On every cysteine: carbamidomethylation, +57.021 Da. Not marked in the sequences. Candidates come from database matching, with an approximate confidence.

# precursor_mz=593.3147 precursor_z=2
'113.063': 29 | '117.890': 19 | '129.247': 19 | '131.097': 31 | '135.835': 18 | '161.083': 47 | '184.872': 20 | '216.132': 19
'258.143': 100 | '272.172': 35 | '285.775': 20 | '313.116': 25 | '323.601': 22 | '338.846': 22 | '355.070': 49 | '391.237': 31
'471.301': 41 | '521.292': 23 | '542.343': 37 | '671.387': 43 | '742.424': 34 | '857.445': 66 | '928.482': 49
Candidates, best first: {"SGLADAEAAKPR": "99%"}
Modifications: none
Elemental formula: C49H84N16O18
Theoretical neutral mass: 1184.6149 Da
Precursor error: -0.1 ppm
Share of listed intensity explained: 54%
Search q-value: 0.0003
Peak identities:
258.143: b_3
272.172: y_2
471.301: y_4
521.292: y_10++
542.343: y_5
671.387: y_6
742.424: y_7
857.445: y_8
928.482: y_9

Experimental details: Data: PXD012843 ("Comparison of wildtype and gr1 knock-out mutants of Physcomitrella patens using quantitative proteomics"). Sample origin: Physcomitrium patens. Conditions of this sample: material: protonema; treatment: high light; time: 1 h; mixed genotypes: wild type background (plastid roGFP2 sensor line) and gr1 knockout. The proteins underwent trypsin digestion. For these measurements the instrument was Q Exactive and fragmentation was done by HCD.